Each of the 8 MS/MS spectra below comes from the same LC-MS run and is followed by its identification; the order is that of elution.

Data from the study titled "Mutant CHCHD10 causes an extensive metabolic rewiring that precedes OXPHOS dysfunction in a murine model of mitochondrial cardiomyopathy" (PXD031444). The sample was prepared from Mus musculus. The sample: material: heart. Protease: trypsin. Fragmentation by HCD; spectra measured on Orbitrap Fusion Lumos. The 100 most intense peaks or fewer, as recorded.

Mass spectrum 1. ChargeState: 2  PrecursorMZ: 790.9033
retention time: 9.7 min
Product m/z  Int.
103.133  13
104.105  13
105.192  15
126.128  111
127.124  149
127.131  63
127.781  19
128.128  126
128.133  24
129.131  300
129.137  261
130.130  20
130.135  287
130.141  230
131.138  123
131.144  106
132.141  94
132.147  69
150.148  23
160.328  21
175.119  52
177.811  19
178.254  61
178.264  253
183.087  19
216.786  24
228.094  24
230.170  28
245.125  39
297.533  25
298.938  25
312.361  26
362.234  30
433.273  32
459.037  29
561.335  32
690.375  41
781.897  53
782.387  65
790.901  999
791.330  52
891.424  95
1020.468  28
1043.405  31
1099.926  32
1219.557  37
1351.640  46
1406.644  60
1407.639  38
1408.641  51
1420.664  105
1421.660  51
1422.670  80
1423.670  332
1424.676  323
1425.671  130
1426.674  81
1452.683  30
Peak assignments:
| m/z | ion |
|---|---|
| 175.12 | y1 |
| 891.42 | y9 |
| 1020.47 | y10 |
| 1219.56 | y12 |
| 362.23 | b1 |
| 433.27 | b2 |
| 561.34 | b3 |
| 690.38 | b4 |
| 245.13 | y2-NH3 |
| 781.90 | parent-H2O²⁺ |
| 782.39 | parent-NH3²⁺ |
| 790.90 | parent²⁺ |
| 126.13 | reporter |
| 127.12 | reporter |
| 127.13 | reporter |
| 128.13 | reporter |
| 128.13 | reporter |
| 129.13 | reporter |
| 129.14 | reporter |
| 130.13 | reporter |
| 130.14 | reporter |
| 130.14 | reporter |
| 131.14 | reporter |
| 131.14 | reporter |
| 132.14 | reporter |
| 132.15 | reporter |
Peptide: (+304.21)-GAQENGTGQATSR (0.90)
Precursor error: +2.9 ppm
Matched intensity: 62%
Order taken from the database: N5-S12

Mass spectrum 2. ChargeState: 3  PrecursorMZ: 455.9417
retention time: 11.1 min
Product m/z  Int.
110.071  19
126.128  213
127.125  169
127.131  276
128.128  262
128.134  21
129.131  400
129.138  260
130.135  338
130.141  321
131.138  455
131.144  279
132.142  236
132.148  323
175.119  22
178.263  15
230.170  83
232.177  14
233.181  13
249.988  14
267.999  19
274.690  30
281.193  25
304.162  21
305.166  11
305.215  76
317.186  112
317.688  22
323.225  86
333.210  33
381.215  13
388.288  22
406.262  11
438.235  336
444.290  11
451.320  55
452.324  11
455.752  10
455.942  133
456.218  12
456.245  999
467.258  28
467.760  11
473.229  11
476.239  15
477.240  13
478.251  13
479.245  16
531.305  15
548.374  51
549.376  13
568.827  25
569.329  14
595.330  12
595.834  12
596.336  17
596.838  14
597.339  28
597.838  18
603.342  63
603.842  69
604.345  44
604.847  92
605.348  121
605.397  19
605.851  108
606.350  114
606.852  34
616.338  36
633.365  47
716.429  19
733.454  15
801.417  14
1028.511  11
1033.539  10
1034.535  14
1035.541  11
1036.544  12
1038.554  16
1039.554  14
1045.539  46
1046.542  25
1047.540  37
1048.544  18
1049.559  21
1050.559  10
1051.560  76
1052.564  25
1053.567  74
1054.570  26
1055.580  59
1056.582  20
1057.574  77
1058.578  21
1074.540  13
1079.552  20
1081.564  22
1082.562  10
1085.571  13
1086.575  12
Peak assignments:
| m/z | ion |
|---|---|
| 451.32 | y1 |
| 548.37 | y2 |
| 274.69 | y2²⁺ |
| 605.40 | y3 |
| 733.45 | y4 |
| 633.37 | b3 |
| 317.19 | b3²⁺ |
| 381.22 | b4²⁺ |
| 716.43 | y4-NH3 |
| 616.34 | b3-NH3 |
| 801.42 | b5-NH3 |
| 455.94 | parent³⁺ |
| 305.22 | intact tag |
| 126.13 | reporter |
| 127.13 | reporter |
| 127.13 | reporter |
| 128.13 | reporter |
| 128.13 | reporter |
| 129.13 | reporter |
| 129.14 | reporter |
| 130.14 | reporter |
| 130.14 | reporter |
| 131.14 | reporter |
| 131.14 | reporter |
| 132.14 | reporter |
| 132.15 | reporter |
| 317.69 | b3²⁺ M+1 |
| 452.32 | y1 M+1 |
| 549.38 | y2 M+1 |
Peptide: (+304.21)-RGDQGPK(+304.21) (0.99)
Precursor error: +0.8 ppm
Matched intensity: 55%
Order taken from the database: R1-D3

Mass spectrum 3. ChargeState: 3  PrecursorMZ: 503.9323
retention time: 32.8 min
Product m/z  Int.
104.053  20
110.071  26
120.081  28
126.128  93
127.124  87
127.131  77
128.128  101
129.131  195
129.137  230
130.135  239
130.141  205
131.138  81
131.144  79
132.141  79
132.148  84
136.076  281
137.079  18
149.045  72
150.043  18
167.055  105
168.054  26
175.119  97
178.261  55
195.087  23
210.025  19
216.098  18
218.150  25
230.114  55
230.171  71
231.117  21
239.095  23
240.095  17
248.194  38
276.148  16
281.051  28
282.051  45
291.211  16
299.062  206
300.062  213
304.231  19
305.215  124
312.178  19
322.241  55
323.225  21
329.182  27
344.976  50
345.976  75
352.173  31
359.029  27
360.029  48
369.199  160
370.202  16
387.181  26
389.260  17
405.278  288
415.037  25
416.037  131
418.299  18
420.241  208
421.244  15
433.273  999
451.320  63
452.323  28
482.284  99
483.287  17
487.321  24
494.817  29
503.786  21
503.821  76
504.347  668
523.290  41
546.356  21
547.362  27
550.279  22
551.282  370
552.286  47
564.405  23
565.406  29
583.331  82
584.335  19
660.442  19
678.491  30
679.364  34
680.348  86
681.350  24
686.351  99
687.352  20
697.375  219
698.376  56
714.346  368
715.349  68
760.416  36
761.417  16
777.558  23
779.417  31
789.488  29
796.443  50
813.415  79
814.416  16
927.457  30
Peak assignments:
| m/z | ion |
|---|---|
| 175.12 | y1 |
| 312.18 | y2 |
| 369.20 | y3 |
| 482.28 | y4 |
| 583.33 | y5 |
| 697.38 | y6 |
| 796.44 | y7 |
| 420.24 | b1 |
| 551.28 | b2 |
| 714.35 | b3 |
| 813.42 | b4 |
| 927.46 | b5 |
| 352.17 | y3-NH3 |
| 679.36 | y6-H2O |
| 680.35 | y6-NH3 |
| 779.42 | y7-NH3 |
| 523.29 | a2 |
| 686.35 | a3 |
| 195.09 | int GH |
| 216.10 | int NT |
| 329.18 | int NTI |
| 104.05 | imm. M |
| 110.07 | imm. H |
| 136.08 | imm. Y |
| 305.22 | intact tag |
| 126.13 | reporter |
| 127.12 | reporter |
| 127.13 | reporter |
| 128.13 | reporter |
| 129.13 | reporter |
| 129.14 | reporter |
| 130.14 | reporter |
| 130.14 | reporter |
| 131.14 | reporter |
| 131.14 | reporter |
| 132.14 | reporter |
| 132.15 | reporter |
| 137.08 | imm. Y M+1 |
| 370.20 | y3 M+1 |
| 421.24 | b1 M+1 |
| 483.29 | y4 M+1 |
| 552.29 | b2 M+1 |
| 584.34 | y5 M+1 |
| 681.35 | y6-NH3 M+1 |
| 687.35 | a3 M+1 |
| 698.38 | y6 M+1 |
| 715.35 | b3 M+1 |
| 814.42 | b4 M+1 |
Peptide: (+304.21)-DMYVNTIGHR (0.99)
Precursor error: +1.3 ppm
Matched intensity: 52%
Order taken from the database: none

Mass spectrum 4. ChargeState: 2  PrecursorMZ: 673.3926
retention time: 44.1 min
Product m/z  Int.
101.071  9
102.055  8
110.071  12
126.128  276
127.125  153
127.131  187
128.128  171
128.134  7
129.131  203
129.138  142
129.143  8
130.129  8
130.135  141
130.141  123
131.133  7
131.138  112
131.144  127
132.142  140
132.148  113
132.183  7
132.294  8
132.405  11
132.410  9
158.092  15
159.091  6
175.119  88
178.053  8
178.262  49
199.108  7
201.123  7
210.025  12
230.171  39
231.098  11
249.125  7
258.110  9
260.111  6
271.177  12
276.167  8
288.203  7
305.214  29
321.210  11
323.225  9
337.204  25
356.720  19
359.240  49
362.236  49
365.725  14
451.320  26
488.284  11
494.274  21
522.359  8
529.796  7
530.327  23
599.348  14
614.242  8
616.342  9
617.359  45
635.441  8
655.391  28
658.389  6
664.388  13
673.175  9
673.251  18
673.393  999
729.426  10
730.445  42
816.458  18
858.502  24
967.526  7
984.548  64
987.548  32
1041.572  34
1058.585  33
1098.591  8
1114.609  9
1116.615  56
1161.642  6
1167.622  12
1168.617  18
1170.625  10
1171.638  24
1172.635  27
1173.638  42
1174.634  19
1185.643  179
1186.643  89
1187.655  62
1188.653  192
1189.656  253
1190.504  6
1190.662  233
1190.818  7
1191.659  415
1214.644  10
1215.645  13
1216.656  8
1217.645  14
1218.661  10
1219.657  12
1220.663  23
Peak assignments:
| m/z | ion |
|---|---|
| 175.12 | y1 |
| 288.20 | y2 |
| 359.24 | y3 |
| 488.28 | y4 |
| 616.34 | y5 |
| 729.43 | y6 |
| 816.46 | y7 |
| 984.55 | y9 |
| 362.24 | b1 |
| 530.33 | b3 |
| 617.36 | b4 |
| 730.45 | b5 |
| 858.50 | b6 |
| 987.55 | b7 |
| 1058.59 | b8 |
| 158.09 | y1-NH3 |
| 271.18 | y2-NH3 |
| 967.53 | y9-NH3 |
| 599.35 | b4-H2O |
| 664.39 | parent-H2O²⁺ |
| 673.39 | parent²⁺ |
| 101.07 | imm. Q |
| 102.06 | imm. E |
| 305.21 | intact tag |
| 126.13 | reporter |
| 127.13 | reporter |
| 127.13 | reporter |
| 128.13 | reporter |
| 128.13 | reporter |
| 129.13 | reporter |
| 129.14 | reporter |
| 129.14 | reporter |
| 130.13 | reporter |
| 130.14 | reporter |
| 130.14 | reporter |
| 131.13 | reporter |
| 131.14 | reporter |
| 131.14 | reporter |
| 132.14 | reporter |
| 132.15 | reporter |
Peptide: (+304.21)-GPASLQEAIR (0.99)
Precursor error: +1.5 ppm
Matched intensity: 61%
Order taken from the database: P2-A3

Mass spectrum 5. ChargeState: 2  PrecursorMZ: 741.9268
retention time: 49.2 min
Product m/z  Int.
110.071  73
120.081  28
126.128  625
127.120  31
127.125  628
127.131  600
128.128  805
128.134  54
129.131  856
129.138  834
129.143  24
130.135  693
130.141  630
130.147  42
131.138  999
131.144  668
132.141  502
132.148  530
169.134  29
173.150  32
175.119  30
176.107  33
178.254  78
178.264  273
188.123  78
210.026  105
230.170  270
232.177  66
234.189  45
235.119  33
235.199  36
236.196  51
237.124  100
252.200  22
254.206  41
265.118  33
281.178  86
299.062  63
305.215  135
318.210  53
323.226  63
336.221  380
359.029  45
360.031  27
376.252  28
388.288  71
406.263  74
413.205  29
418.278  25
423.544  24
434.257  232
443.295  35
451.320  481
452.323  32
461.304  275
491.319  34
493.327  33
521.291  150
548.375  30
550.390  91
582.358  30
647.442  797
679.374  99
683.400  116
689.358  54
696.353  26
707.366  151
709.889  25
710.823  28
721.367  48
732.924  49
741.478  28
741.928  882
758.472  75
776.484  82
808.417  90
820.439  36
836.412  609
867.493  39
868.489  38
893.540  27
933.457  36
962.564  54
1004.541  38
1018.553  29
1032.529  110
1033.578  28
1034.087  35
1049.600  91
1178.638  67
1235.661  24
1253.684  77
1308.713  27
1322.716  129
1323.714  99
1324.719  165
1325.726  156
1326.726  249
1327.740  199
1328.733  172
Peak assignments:
| m/z | ion |
|---|---|
| 451.32 | y1 |
| 550.39 | y2 |
| 647.44 | y3 |
| 776.48 | y4 |
| 962.56 | y5 |
| 1049.60 | y6 |
| 434.26 | b1 |
| 521.29 | b2 |
| 707.37 | b3 |
| 836.41 | b4 |
| 933.46 | b5 |
| 1032.53 | b6 |
| 758.47 | y4-H2O |
| 689.36 | b3-H2O |
| 406.26 | a1 |
| 679.37 | a3 |
| 808.42 | a4 |
| 1004.54 | a6 |
| 732.92 | parent-H2O²⁺ |
| 741.93 | parent²⁺ |
| 305.22 | intact tag |
| 126.13 | reporter |
| 127.12 | reporter |
| 127.13 | reporter |
| 127.13 | reporter |
| 128.13 | reporter |
| 128.13 | reporter |
| 129.13 | reporter |
| 129.14 | reporter |
| 129.14 | reporter |
| 130.14 | reporter |
| 130.14 | reporter |
| 130.15 | reporter |
| 131.14 | reporter |
| 131.14 | reporter |
| 132.14 | reporter |
| 132.15 | reporter |
| 452.32 | y1 M+1 |
Peptide: (+304.21)-ESWEPVK(+304.21) (0.99)
Precursor error: +1.0 ppm
Matched intensity: 74%
Order taken from the database: none

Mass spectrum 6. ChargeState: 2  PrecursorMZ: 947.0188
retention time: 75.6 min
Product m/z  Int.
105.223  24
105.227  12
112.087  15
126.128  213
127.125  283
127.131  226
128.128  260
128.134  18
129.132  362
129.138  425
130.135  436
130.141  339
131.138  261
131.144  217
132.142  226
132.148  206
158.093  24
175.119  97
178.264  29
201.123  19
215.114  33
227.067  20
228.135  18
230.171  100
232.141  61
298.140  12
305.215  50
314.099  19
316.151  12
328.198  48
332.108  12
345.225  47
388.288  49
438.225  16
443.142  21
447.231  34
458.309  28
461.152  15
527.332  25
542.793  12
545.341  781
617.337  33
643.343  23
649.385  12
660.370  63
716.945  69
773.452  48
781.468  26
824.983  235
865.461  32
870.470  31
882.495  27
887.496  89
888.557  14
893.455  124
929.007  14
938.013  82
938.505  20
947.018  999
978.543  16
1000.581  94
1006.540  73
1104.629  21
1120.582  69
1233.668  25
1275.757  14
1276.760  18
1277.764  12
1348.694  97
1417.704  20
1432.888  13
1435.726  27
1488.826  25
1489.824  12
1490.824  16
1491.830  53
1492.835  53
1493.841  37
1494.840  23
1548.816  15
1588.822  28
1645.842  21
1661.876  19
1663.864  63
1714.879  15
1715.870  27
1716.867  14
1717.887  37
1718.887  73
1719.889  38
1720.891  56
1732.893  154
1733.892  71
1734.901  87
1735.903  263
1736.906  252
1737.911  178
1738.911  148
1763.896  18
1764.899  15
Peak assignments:
| m/z | ion |
|---|---|
| 175.12 | y1 |
| 232.14 | y2 |
| 345.23 | y3 |
| 458.31 | y4 |
| 545.34 | y5 |
| 660.37 | y6 |
| 773.45 | y7 |
| 887.50 | y8 |
| 1000.58 | y9 |
| 1432.89 | y10 |
| 716.95 | y10²⁺ |
| 781.47 | y11²⁺ |
| 824.98 | y12²⁺ |
| 882.50 | y13²⁺ |
| 332.11 | b3 |
| 461.15 | b4 |
| 893.46 | b5 |
| 1006.54 | b6 |
| 1120.58 | b7 |
| 1233.67 | b8 |
| 617.34 | b8²⁺ |
| 1348.69 | b9 |
| 1435.73 | b10 |
| 1548.82 | b11 |
| 158.09 | y1-NH3 |
| 215.11 | y2-NH3 |
| 328.20 | y3-NH3 |
| 527.33 | y5-H2O |
| 643.34 | y6-NH3 |
| 870.47 | y8-NH3 |
| 227.07 | b2-H2O |
| 314.10 | b3-H2O |
| 443.14 | b4-H2O |
| 1417.70 | b10-H2O |
| 865.46 | a5 |
| 978.54 | a6 |
| 938.01 | parent-H2O²⁺ |
| 947.02 | parent²⁺ |
| 201.12 | int SI |
| 228.14 | int LN |
| 298.14 | int LDS-H2O |
| 316.15 | int LDS |
| 649.39 | int SEK(+304.21) |
| 112.09 | imm. R-NH3 |
| 305.22 | intact tag |
| 126.13 | reporter |
| 127.13 | reporter |
| 127.13 | reporter |
| 128.13 | reporter |
| 128.13 | reporter |
| 129.13 | reporter |
| 129.14 | reporter |
| 130.14 | reporter |
| 130.14 | reporter |
| 131.14 | reporter |
| 131.14 | reporter |
| 132.14 | reporter |
| 132.15 | reporter |
Peptide: (+42.01)-SDSEK(+304.21)LNLDSIIGR (0.99)
Precursor error: +2.9 ppm
Matched intensity: 77%
Order taken from the database: none

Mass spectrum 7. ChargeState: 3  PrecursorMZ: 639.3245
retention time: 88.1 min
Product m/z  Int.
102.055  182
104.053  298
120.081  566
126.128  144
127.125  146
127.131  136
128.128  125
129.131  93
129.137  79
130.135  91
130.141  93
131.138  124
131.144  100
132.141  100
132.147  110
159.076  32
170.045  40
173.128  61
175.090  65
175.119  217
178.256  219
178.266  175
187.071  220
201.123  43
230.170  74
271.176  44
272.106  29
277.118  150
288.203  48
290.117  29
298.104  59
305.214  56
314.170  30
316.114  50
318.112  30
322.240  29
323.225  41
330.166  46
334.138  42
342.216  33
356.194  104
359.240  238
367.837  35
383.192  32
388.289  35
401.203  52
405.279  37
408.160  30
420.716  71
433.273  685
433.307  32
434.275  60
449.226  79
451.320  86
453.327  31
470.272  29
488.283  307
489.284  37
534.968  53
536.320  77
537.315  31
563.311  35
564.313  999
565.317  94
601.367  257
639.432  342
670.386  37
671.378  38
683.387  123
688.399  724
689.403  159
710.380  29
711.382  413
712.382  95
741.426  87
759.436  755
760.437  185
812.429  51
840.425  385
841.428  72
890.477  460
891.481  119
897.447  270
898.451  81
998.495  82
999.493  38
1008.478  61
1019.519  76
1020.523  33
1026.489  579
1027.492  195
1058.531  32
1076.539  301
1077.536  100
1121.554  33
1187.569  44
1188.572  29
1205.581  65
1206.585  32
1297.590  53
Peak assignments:
| m/z | ion |
|---|---|
| 175.12 | y1 |
| 288.20 | y2 |
| 359.24 | y3 |
| 488.28 | y4 |
| 601.37 | y5 |
| 688.40 | y6 |
| 759.44 | y7 |
| 890.48 | y8 |
| 1019.52 | y9 |
| 1076.54 | y10 |
| 1205.58 | y11 |
| 433.27 | b1 |
| 564.31 | b2 |
| 711.38 | b3 |
| 840.43 | b4 |
| 897.45 | b5 |
| 1026.49 | b6 |
| 271.18 | y2-NH3 |
| 342.22 | y3-NH3 |
| 470.27 | y4-H2O |
| 670.39 | y6-H2O |
| 671.38 | y6-NH3 |
| 741.43 | y7-H2O |
| 1058.53 | y10-H2O |
| 1187.57 | y11-H2O |
| 1008.48 | b6-H2O |
| 1297.59 | b9-H2O |
| 405.28 | a1 |
| 536.32 | a2 |
| 683.39 | a3 |
| 812.43 | a4 |
| 998.50 | a6 |
| 159.08 | int AS |
| 173.13 | int SL-CO |
| 187.07 | int EG |
| 201.12 | int SL |
| 272.11 | int MAS-H2O |
| 277.12 | int FE |
| 290.12 | int MAS |
| 298.10 | int EGE-H2O |
| 314.17 | int LEA |
| 316.11 | int EGE |
| 318.11 | int GEM |
| 330.17 | int SLE |
| 334.14 | int FEG |
| 401.20 | int ASLE |
| 408.16 | int MFE |
| 102.06 | imm. E |
| 104.05 | imm. M |
| 120.08 | imm. F |
| 305.21 | intact tag |
| 126.13 | reporter |
| 127.13 | reporter |
| 127.13 | reporter |
| 128.13 | reporter |
| 129.13 | reporter |
| 129.14 | reporter |
| 130.14 | reporter |
| 130.14 | reporter |
| 131.14 | reporter |
| 131.14 | reporter |
| 132.14 | reporter |
| 132.15 | reporter |
| 434.28 | b1 M+1 |
| 489.28 | y4 M+1 |
| 565.32 | b2 M+1 |
| 689.40 | y6 M+1 |
| 712.38 | b3 M+1 |
| 760.44 | y7 M+1 |
| 841.43 | b4 M+1 |
| 891.48 | y8 M+1 |
| 898.45 | b5 M+1 |
| 999.49 | a6 M+1 |
| 1020.52 | y9 M+1 |
| 1027.49 | b6 M+1 |
| 1077.54 | y10 M+1 |
| 1188.57 | y11-H2O M+1 |
| 1206.59 | y11 M+1 |
Peptide: (+304.21)-QMFEGEMASLEALR (0.99)
Precursor error: +0.7 ppm
Matched intensity: 88%
Order taken from the database: none

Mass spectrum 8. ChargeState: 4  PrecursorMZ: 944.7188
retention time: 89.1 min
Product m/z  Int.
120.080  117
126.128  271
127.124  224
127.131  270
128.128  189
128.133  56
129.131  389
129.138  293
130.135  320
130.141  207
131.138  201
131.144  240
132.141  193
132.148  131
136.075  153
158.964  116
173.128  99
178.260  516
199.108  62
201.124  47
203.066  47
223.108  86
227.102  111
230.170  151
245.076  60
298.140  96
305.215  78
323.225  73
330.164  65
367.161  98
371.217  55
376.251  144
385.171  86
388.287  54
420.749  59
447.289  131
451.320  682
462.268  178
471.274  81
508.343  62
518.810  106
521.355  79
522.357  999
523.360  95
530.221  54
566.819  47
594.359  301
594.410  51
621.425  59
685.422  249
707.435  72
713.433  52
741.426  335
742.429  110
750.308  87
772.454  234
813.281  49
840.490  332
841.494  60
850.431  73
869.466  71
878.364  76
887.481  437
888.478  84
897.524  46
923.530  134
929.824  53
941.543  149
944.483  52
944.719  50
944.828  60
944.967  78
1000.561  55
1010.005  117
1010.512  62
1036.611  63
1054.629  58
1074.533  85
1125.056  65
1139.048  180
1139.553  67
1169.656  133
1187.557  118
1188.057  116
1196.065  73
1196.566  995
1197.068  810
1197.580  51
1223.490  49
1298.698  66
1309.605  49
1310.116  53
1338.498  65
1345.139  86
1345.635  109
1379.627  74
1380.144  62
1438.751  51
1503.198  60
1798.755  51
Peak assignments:
| m/z | ion |
|---|---|
| 451.32 | y1 |
| 522.36 | y2 |
| 685.42 | y3 |
| 772.45 | y4 |
| 887.48 | y5 |
| 1000.56 | y6 |
| 1196.07 | y18²⁺ |
| 376.25 | b1 |
| 447.29 | b2 |
| 594.36 | b3 |
| 741.43 | b4 |
| 840.49 | b5 |
| 941.54 | b6 |
| 1054.63 | b7 |
| 1169.66 | b8 |
| 1298.70 | b9 |
| 1010.01 | b15²⁺ |
| 1074.53 | b16²⁺ |
| 1139.05 | b17²⁺ |
| 1196.57 | b18²⁺ |
| 1309.61 | b20²⁺ |
| 1345.14 | b21²⁺ |
| 869.47 | y5-H2O |
| 923.53 | b6-H2O |
| 1036.61 | b7-H2O |
| 1187.56 | b18-H2O²⁺ |
| 713.43 | a4 |
| 944.72 | parent⁴⁺ |
| 173.13 | int VT-CO |
| 199.11 | int PE-CO |
| 201.12 | int VT |
| 203.07 | int DS |
| 227.10 | int PE |
| 245.08 | int DE |
| 298.14 | int PEA |
| 330.16 | int TLD |
| 385.17 | int PEAS |
| 530.22 | int REED |
| 120.08 | imm. F |
| 136.08 | imm. Y |
| 305.22 | intact tag |
| 126.13 | reporter |
| 127.12 | reporter |
| 127.13 | reporter |
| 128.13 | reporter |
| 128.13 | reporter |
| 129.13 | reporter |
| 129.14 | reporter |
| 130.14 | reporter |
| 130.14 | reporter |
| 131.14 | reporter |
| 131.14 | reporter |
| 132.14 | reporter |
| 132.15 | reporter |
| 523.36 | y2 M+1 |
| 742.43 | b4 M+1 |
| 841.49 | b5 M+1 |
| 888.48 | y5 M+1 |
| 944.97 | parent⁴⁺ M+1 |
| 1010.51 | b15²⁺ M+1 |
| 1139.55 | b17²⁺ M+1 |
| 1188.06 | b18-H2O²⁺ M+1 |
| 1197.07 | b18²⁺ M+1 |
| 1197.58 | b18²⁺ M+2 |
| 1310.12 | b20²⁺ M+1 |
| 1345.64 | b21²⁺ M+1 |
Peptide: (+304.21)-AAFFVTLDESEQGYREEDPEASIDSYAK(+304.21) (0.99)
Precursor error: +1.7 ppm
Matched intensity: 81%
Order taken from the database: E11-R15, P19-E20